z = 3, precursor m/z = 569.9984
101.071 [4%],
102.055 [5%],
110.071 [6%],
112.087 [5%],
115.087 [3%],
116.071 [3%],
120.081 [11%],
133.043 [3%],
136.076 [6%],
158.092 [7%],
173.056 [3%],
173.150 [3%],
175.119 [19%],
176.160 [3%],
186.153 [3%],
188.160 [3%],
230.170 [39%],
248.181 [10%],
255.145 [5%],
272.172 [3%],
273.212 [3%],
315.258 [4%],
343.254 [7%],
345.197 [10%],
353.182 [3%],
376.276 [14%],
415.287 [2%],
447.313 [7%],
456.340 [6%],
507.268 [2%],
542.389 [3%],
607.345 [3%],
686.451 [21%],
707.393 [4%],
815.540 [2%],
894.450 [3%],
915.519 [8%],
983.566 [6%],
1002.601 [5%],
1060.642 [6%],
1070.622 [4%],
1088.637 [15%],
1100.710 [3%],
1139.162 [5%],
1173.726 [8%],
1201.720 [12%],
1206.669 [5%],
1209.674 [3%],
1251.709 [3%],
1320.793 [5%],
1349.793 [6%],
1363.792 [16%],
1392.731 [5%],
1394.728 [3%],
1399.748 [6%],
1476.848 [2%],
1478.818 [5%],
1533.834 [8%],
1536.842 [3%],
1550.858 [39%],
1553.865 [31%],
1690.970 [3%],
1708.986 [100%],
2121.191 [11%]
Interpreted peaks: 101.071 [immonium Q]; 102.055 [immonium E]; 112.087 [immonium R-NH3]; 120.081 [immonium F]; 158.092 [y1-NH3]; 175.119 [y1]; 230.170 [intact tag]; 345.197 [b1]; 507.268 [y4]; 815.540 [b3]; 1060.642 [a6]; 1070.622 [b6-H2O]; 1088.637 [b6]; 1173.726 [a7]; 1201.720 [b7]; 1363.792 [y10]; 1476.848 [b9]
Call: (+229.16)-DIK(+229.16)GESLFQGR
Conf.: 0.99
Modified residues: a TMT 6/10/11-plex tag on the N-terminus and a TMT 6/10/11-plex tag on K3; Chemical formula: C70[13C]8H128N18[15N]2O22; Calculated mass: 1706.9721 Da; Precursor error: +0.7 ppm; Explained intensity: 30%; Protein match: Tumor-associated calcium signal transducer 2 (TACSTD2, P09758); Protein positions: 229-239; Protein's organism: Homo sapiens; Neutral mass: 1706.973 Da; Residues the ladder does not order: I2-K3, G4-S6, F8-Q9

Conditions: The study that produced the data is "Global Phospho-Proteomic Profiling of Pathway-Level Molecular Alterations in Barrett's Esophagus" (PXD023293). The sample originates from Homo sapiens. Conditions of this sample: material: esophageal biopsy; multiplexed: Barrett's esophagus, paired adjacent normal and non-Barrett's control biopsies. The proteins had been digested by trypsin. The instrument used was Q Exactive HF-X. Fragment m/z values are singly charged equivalents where a charge could be assigned, and as recorded otherwise.